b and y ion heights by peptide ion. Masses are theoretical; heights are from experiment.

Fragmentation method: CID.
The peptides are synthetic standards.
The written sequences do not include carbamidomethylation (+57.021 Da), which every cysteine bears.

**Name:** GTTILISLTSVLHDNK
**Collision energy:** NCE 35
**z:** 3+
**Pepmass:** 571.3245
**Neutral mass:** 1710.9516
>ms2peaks
1. 188.595	0.007 (y3++)
2. 257.124	0.011 (y4++)
3. 260.124	0.044 (b3)
4. 261.156	0.095 (y2)
5. 313.666	0.028 (y5++)
6. 363.201	0.020 (y6++)
7. 373.208	0.090 (b4)
8. 376.183	0.023 (y3)
9. 406.717	0.072 (y7++)
10. 457.241	0.154 (y8++)
11. 486.292	0.288 (b5)
12. 513.242	0.551 (y4)
13. 557.299	0.314 (y10++)
14. 599.376	0.090 (b6)
15. 613.841	0.349 (y11++)
16. 626.326	0.039 (y5)
17. 670.383	0.942 (y12++)
18. 686.408	0.047 (b7)
19. 725.394	0.048 (y6)
20. 726.925	0.488 (y13++)
21. 777.448	1.000 (y14++)
22. 783.430	0.068 (b15++)
23. 799.492	0.127 (b8)
24. 812.426	0.028 (y7)
25. 900.540	0.044 (b9)
26. 913.474	0.035 (y8)
27. 987.572	0.008 (b10)
28. 1026.558	0.003 (y9)
29. 1113.590	0.001 (y10)
30. 1199.725	0.001 (b12)
31. 1226.674	0.001 (y11)
32. 1339.758	0.001 (y12)

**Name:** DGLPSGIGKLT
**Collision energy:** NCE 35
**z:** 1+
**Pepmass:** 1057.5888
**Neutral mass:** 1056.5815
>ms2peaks
1. 361.245	0.010 (y3)
2. 383.193	0.005 (b4)
3. 418.266	0.070 (y4)
4. 470.225	0.048 (b5)
5. 527.246	0.045 (b6)
6. 531.350	0.018 (y5)
7. 588.372	0.059 (y6)
8. 640.330	0.147 (b7)
9. 675.404	0.016 (y7)
10. 697.352	0.043 (b8)
11. 772.456	0.740 (y8)
12. 825.446	0.138 (b9)
13. 885.540	0.056 (y9)
14. 938.531	1.000 (b10)
15. 942.562	0.731 (y10)

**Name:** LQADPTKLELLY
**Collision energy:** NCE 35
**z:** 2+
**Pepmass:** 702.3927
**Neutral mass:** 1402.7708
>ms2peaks
1. 242.150	0.076 (b2)
2. 295.165	0.114 (y2)
3. 313.187	0.033 (b3)
4. 377.708	0.001 (b7++)
5. 389.739	0.002 (y6++)
6. 408.249	0.025 (y3)
7. 428.214	0.147 (b4)
8. 434.250	0.005 (b8++)
9. 440.263	0.005 (y7++)
10. 488.789	0.004 (y8++)
11. 498.772	0.055 (b9++)
12. 525.267	0.009 (b5)
13. 537.292	0.025 (y4)
14. 546.303	0.091 (y9++)
15. 555.314	0.570 (b10++)
16. 581.821	0.004 (y10++)
17. 611.856	1.000 (b11++)
18. 626.314	0.046 (b6)
19. 645.851	0.003 (y11++)
20. 650.376	0.017 (y5)
21. 754.409	0.068 (b7)
22. 778.471	0.011 (y6)
23. 867.493	0.051 (b8)
24. 879.519	0.004 (y7)
25. 976.571	0.152 (y8)
26. 996.536	0.116 (b9)
27. 1091.598	0.047 (y9)
28. 1109.620	0.421 (b10)
29. 1162.635	0.113 (y10)
30. 1222.704	0.066 (b11)
31. 1290.694	0.001 (y11)

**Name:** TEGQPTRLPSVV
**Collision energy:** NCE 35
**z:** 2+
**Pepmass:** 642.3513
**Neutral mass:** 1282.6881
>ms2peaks
1. 217.155	0.019 (y2)
2. 231.098	0.135 (b2)
3. 288.119	0.021 (b3)
4. 304.187	0.004 (y3)
5. 386.240	0.001 (y7++)
6. 401.239	0.282 (y4)
7. 416.178	0.277 (b4)
8. 434.766	0.052 (y8++)
9. 442.235	0.008 (b8++)
10. 490.762	0.053 (b9++)
11. 498.795	0.013 (y9++)
12. 513.230	0.008 (b5)
13. 514.324	0.115 (y5)
14. 527.306	0.140 (y10++)
15. 534.278	0.066 (b10++)
16. 583.812	1.000 (b11++)
17. 591.828	0.013 (y11++)
18. 614.278	0.050 (b6)
19. 670.425	0.060 (y6)
20. 770.379	0.137 (b7)
21. 771.472	0.057 (y7)
22. 868.525	0.954 (y8)
23. 883.463	0.479 (b8)
24. 996.584	0.010 (y9)
25. 1053.605	0.108 (y10)
26. 1067.548	0.045 (b10)
27. 1166.616	0.007 (b11)

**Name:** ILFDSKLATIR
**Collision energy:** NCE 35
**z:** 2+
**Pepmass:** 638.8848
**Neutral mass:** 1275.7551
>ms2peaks
1. 227.175	0.099 (b2)
2. 287.190	0.003 (y5++)
3. 288.203	0.033 (y2)
4. 351.237	0.014 (y6++)
5. 374.244	0.017 (b3)
6. 389.251	0.085 (y3)
7. 394.753	0.147 (y7++)
8. 409.245	0.002 (b7++)
9. 452.267	0.055 (y8++)
10. 460.288	0.211 (y4)
11. 489.271	0.054 (b4)
12. 495.287	0.006 (b9++)
13. 525.801	1.000 (y9++)
14. 573.372	0.337 (y5)
15. 576.303	0.030 (b5)
16. 582.343	0.237 (y10++)
17. 701.467	0.102 (y6)
18. 704.398	0.059 (b6)
19. 788.499	0.228 (y7)
20. 817.482	0.054 (b7)
21. 888.519	0.035 (b8)
22. 903.526	0.183 (y8)
23. 989.567	0.022 (b9)
24. 1050.594	0.268 (y9)
25. 1102.651	0.037 (b10)
26. 1163.678	0.007 (y10)

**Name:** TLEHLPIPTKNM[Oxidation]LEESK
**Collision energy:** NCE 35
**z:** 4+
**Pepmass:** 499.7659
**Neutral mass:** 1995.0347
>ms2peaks
1. 147.113	0.001 (y1)
2. 215.139	0.021 (b2)
3. 234.145	0.018 (y2)
4. 241.124	0.002 (b4++)
5. 297.666	0.009 (b5++)
6. 303.161	0.001 (y5++)
7. 332.167	0.008 (y8+++)
8. 344.182	0.001 (b3)
9. 346.192	0.122 (b6++)
10. 363.187	0.003 (y3)
11. 376.678	0.004 (y6++)
12. 398.201	0.336 (y10+++)
13. 402.734	0.248 (b7++)
14. 415.571	0.002 (b11+++)
15. 435.895	0.004 (y11+++)
16. 451.261	0.010 (b8++)
17. 464.583	0.007 (b12+++)
18. 468.246	0.039 (y12+++)
19. 481.241	0.023 (b4)
20. 492.230	0.013 (y4)
21. 502.278	0.001 (b13+++)
22. 545.292	0.002 (b14+++)
23. 548.271	0.016 (y9++)
24. 565.832	0.005 (b10++)
25. 588.306	0.113 (b15+++)
26. 594.642	0.199 (y15+++)
27. 596.798	1.000 (y10++)
28. 605.314	0.003 (y5)
29. 617.317	0.007 (b16+++)
30. 632.336	0.015 (y16+++)
31. 653.340	0.010 (y11++)
32. 691.377	0.053 (b6)
33. 696.371	0.001 (b12++)
34. 701.866	0.037 (y12++)
35. 752.349	0.002 (y6)
36. 804.461	0.066 (b7)
37. 826.937	0.001 (y14++)
38. 866.392	0.002 (y7)
39. 901.514	0.001 (b8)
40. 925.472	0.001 (b16++)
41. 994.487	0.001 (y8)

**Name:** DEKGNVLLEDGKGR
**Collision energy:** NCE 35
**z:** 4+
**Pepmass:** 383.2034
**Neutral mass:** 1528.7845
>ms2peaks
1. 116.574	0.001 (y2++)
2. 175.119	0.016 (y1)
3. 178.099	0.002 (y5+++)
4. 180.621	0.009 (y3++)
5. 187.090	0.016 (b3++)
6. 209.132	0.242 (y4++)
7. 221.114	0.004 (y6+++)
8. 232.140	0.069 (y2)
9. 245.077	0.064 (b2)
10. 258.808	0.071 (y7+++)
11. 266.646	0.091 (y5++)
12. 272.622	0.021 (b5++)
13. 296.503	0.352 (y8+++)
14. 322.156	0.364 (b6++)
15. 329.526	0.094 (y9+++)
16. 331.167	0.227 (y6++)
17. 360.235	0.055 (y3)
18. 367.540	0.017 (y10+++)
19. 378.698	0.001 (b7++)
20. 387.709	0.433 (y7++)
21. 417.257	0.123 (y4)
22. 429.246	0.374 (y12+++)
23. 435.240	0.051 (b8++)
24. 444.251	1.000 (y8++)
25. 452.565	0.035 (b13+++)
26. 472.260	0.043 (y13+++)
27. 493.785	0.058 (y9++)
28. 499.761	0.018 (b9++)
29. 532.284	0.302 (y5)
30. 544.236	0.182 (b5)
31. 557.275	0.046 (b10++)
32. 579.317	0.013 (y11++)
33. 643.305	0.611 (b6)
34. 643.365	0.611 (y12++)
35. 649.833	0.001 (b12++)
36. 661.326	0.060 (y6)
37. 678.344	0.001 (b13++)
38. 756.389	0.035 (b7)
39. 774.410	0.001 (y7)
40. 869.473	0.010 (b8)
41. 887.495	0.001 (y8)

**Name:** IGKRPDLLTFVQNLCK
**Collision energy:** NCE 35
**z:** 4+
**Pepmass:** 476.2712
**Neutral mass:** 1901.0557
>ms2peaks
1. 147.113	0.010 (y1)
2. 152.441	0.001 (b4+++)
3. 154.075	0.001 (y2++)
4. 171.113	0.004 (b2)
5. 210.617	0.001 (y3++)
6. 223.134	0.001 (b6+++)
7. 228.158	0.014 (b4++)
8. 260.829	0.006 (b7+++)
9. 267.639	0.016 (y4++)
10. 298.524	0.002 (b8+++)
11. 299.208	0.002 (b3)
12. 307.143	0.031 (y2)
13. 331.668	0.101 (y5++)
14. 334.198	0.006 (b6++)
15. 381.202	0.053 (y6++)
16. 381.229	0.053 (b10+++)
17. 390.740	0.004 (b7++)
18. 414.252	0.265 (b11+++)
19. 420.228	0.093 (y3)
20. 454.737	0.019 (y7++)
21. 455.309	0.014 (b4)
22. 456.938	0.282 (b12+++)
23. 494.952	0.071 (b13+++)
24. 497.806	0.068 (b9++)
25. 532.647	0.073 (b14+++)
26. 534.270	0.279 (y4)
27. 535.292	0.074 (y13+++)
28. 552.362	0.008 (b5)
29. 561.802	0.003 (y9++)
30. 571.340	1.000 (b10++)
31. 577.991	0.006 (y14+++)
32. 585.991	0.068 (b15+++)
33. 596.998	0.011 (y15+++)
34. 618.344	0.006 (y10++)
35. 620.874	0.411 (b11++)
36. 662.329	0.218 (y5)
37. 667.389	0.004 (b6)
38. 675.858	0.006 (y11++)
39. 684.904	0.079 (b12++)
40. 724.384	0.010 (y12++)
41. 741.925	0.050 (b13++)
42. 761.397	0.010 (y6)
43. 780.473	0.004 (b7)
44. 798.467	0.019 (b14++)
45. 802.435	0.001 (y13++)
46. 866.482	0.001 (y14++)
47. 878.482	0.001 (b15++)
48. 893.557	0.001 (b8)
49. 908.466	0.001 (y7)
50. 994.604	0.001 (b9)
51. 1009.514	0.001 (y8)
52. 1141.673	0.001 (b10)

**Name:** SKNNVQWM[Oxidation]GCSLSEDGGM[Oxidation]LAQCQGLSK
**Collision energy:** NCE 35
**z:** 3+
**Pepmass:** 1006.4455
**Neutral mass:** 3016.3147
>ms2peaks
1. 330.177	0.010 (b3)
2. 336.177	0.004 (b6++)
3. 347.229	0.037 (y3)
4. 404.250	0.178 (y4)
5. 410.703	0.015 (y7++)
6. 429.217	0.024 (b7++)
7. 444.220	0.019 (b4)
8. 446.221	0.026 (y8++)
9. 502.735	0.051 (b8++)
10. 502.763	0.051 (y9++)
11. 531.245	0.011 (b9++)
12. 532.309	0.139 (y5)
13. 543.289	0.166 (b5)
14. 576.281	0.045 (y10++)
15. 604.792	0.016 (y11++)
16. 611.261	0.028 (b10++)
17. 633.302	0.058 (y12++)
18. 671.347	0.214 (b6)
19. 690.816	0.077 (y13++)
20. 692.340	0.577 (y6)
21. 711.319	0.050 (b12++)
22. 755.337	0.113 (y14++)
23. 798.853	0.200 (y15++)
24. 819.356	0.062 (b14++)
25. 820.398	0.976 (y7)
26. 855.395	0.123 (y16++)
27. 857.426	0.260 (b7)
28. 876.869	0.331 (b15++)
29. 891.435	1.000 (y8)
30. 905.380	0.127 (b16++)
31. 978.927	0.441 (y18++)
32. 1061.483	0.037 (b9)
33. 1063.951	0.475 (b19++)
34. 1099.469	0.386 (b20++)
35. 1151.555	0.139 (y10)
36. 1163.499	0.340 (b21++)
37. 1173.995	0.667 (y21++)
38. 1208.576	0.169 (y11)
39. 1221.514	0.192 (b10)
40. 1238.024	0.549 (y22++)
41. 1243.514	0.190 (b22++)
42. 1265.598	0.462 (y12)
43. 1287.558	0.096 (y23++)
44. 1307.543	0.251 (b23++)
45. 1308.546	0.097 (b11)
46. 1336.054	0.127 (b24++)
47. 1380.625	0.292 (y13)
48. 1392.596	0.587 (b25++)
49. 1401.601	0.121 (y25++)
50. 1421.630	0.285 (b12)
51. 1465.649	0.014 (y26++)
52. 1508.662	0.122 (b13)
53. 1509.667	0.177 (y14)
54. 1596.699	0.185 (y15)
55. 1637.705	0.086 (b14)
56. 1709.783	0.028 (y16)
57. 1752.732	0.059 (b15)
58. 1796.815	0.017 (y17)
59. 1809.753	0.031 (b16)
60. 1866.775	0.061 (b17)

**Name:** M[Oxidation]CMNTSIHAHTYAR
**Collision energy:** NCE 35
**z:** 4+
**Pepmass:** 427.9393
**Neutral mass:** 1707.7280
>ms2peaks
1. 175.119	0.066 (y1)
2. 216.447	0.017 (y5+++)
3. 240.126	0.011 (y6+++)
4. 246.156	0.090 (y2)
5. 255.637	0.074 (y4++)
6. 285.812	0.059 (y7+++)
7. 308.073	0.116 (b2)
8. 323.507	0.035 (y8+++)
9. 324.167	0.047 (y5++)
10. 352.518	0.042 (y9+++)
11. 386.200	0.087 (y10+++)
12. 400.497	0.537 (b10+++)
13. 409.219	1.000 (y3)
14. 434.179	0.041 (b11+++)
15. 439.114	0.048 (b3)
16. 467.895	0.214 (y12+++)
17. 484.757	0.332 (y8++)
18. 496.193	0.064 (b8++)
19. 512.213	0.113 (b13+++)
20. 521.238	0.074 (y13+++)
21. 528.273	0.320 (y9++)
22. 531.712	0.054 (b9++)
23. 578.797	0.056 (y10++)
24. 600.241	0.109 (b10++)
25. 635.818	0.067 (y11++)
26. 647.326	0.067 (y5)
27. 654.204	0.037 (b5)
28. 701.338	0.043 (y12++)
29. 718.363	0.030 (y6)
30. 741.236	0.007 (b6)
31. 781.354	0.002 (y13++)
32. 854.320	0.004 (b7)
33. 991.379	0.003 (b8)

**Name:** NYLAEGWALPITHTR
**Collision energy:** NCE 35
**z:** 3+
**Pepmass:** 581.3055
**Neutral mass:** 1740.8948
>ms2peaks
1. 175.119	0.001 (y1)
2. 207.116	0.001 (y3++)
3. 276.167	0.003 (y2)
4. 278.114	0.090 (b2)
5. 314.182	0.002 (y5++)
6. 362.709	0.045 (y6++)
7. 391.198	0.098 (b3)
8. 413.226	0.005 (y3)
9. 419.251	0.015 (y7++)
10. 454.769	0.018 (y8++)
11. 462.235	0.019 (b4)
12. 514.273	0.014 (y4)
13. 547.809	0.027 (y9++)
14. 576.320	0.002 (y10++)
15. 591.277	0.014 (b5)
16. 627.357	0.004 (y5)
17. 640.841	0.108 (y11++)
18. 648.299	0.005 (b6)
19. 676.359	0.501 (y12++)
20. 724.410	0.084 (y6)
21. 732.902	1.000 (y13++)
22. 733.875	0.120 (b13++)
23. 814.433	0.023 (y14++)
24. 834.378	0.004 (b7)
25. 837.494	0.007 (y7)
26. 905.415	0.012 (b8)
27. 908.531	0.005 (y8)
28. 1018.499	0.005 (b9)
29. 1151.632	0.001 (y10)
30. 1228.636	0.001 (b11)